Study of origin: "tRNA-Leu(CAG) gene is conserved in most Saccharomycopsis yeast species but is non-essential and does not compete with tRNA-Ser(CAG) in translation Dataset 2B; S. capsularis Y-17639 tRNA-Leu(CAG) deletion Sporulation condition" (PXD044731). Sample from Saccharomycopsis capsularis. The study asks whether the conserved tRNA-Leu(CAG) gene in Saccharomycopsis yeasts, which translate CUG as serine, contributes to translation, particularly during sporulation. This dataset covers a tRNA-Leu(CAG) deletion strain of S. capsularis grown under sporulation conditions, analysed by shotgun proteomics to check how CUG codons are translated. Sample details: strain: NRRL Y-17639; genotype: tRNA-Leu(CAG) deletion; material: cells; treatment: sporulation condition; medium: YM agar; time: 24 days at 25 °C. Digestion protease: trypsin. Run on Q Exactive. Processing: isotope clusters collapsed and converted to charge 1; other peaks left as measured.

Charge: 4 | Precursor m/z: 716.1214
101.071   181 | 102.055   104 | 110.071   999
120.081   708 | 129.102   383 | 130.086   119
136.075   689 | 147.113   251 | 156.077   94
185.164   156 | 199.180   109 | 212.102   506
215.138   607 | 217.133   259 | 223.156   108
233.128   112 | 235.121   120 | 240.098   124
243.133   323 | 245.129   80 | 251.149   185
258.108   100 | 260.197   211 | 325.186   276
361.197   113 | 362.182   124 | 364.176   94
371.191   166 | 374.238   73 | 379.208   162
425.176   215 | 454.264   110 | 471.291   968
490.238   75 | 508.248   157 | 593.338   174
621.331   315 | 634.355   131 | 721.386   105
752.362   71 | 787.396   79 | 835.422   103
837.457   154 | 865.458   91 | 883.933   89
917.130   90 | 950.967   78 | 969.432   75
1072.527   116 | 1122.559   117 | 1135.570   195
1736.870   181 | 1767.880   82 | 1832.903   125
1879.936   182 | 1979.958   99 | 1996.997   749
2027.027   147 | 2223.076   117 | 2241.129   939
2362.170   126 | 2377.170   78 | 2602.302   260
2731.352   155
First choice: NAVEILQNRGYLVAM[+15.9949]TGDGVNDAPSLK
ID confidence: 0.60
Alternative assignments: TLQYKTGLGLTPTDKTQYENDLAYK, probability 0.15
Different peptides fit this precursor.
Measured neutral mass: 2860.456 Da
Peak annotations (best match):
immonium Y	136.075
y1-18	129.102
y1	147.113
y2	260.197
immonium Q	101.071
y1-17	130.086
y11	1072.527
immonium E	102.055
y17^2+	883.933